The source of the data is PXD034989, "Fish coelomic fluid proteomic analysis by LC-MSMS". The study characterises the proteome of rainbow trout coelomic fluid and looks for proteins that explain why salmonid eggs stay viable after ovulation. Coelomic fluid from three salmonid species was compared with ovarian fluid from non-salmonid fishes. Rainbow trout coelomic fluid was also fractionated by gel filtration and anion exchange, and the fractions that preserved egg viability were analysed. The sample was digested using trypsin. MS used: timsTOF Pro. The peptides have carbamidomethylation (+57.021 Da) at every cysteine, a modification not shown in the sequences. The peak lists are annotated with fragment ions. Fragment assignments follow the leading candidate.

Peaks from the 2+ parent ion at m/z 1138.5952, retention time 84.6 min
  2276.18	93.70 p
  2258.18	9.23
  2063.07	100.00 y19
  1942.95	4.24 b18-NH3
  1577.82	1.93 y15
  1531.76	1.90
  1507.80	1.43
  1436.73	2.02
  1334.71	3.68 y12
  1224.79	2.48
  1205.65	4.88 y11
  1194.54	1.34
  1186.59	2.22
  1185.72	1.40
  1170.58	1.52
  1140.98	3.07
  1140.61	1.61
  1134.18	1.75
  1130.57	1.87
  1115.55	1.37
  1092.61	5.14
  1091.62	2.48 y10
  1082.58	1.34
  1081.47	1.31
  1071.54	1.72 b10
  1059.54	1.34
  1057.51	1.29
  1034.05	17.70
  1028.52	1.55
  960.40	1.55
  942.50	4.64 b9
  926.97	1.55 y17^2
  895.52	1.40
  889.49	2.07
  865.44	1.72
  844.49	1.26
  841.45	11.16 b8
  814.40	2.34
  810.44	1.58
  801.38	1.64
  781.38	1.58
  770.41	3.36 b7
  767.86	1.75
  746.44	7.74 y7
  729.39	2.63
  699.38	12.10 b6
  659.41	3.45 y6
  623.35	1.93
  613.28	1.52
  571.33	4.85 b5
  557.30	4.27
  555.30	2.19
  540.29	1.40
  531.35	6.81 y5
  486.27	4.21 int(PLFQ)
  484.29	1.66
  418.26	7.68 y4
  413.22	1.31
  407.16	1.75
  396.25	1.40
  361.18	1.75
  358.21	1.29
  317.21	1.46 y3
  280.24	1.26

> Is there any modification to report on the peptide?
No modifications to list.

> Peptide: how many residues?
Residue count: 21.

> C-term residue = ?
K, lysine.

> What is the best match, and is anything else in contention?
NVPLFQAATENPTFSQLTIGK
Reliability: 99%

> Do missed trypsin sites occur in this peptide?
Zero.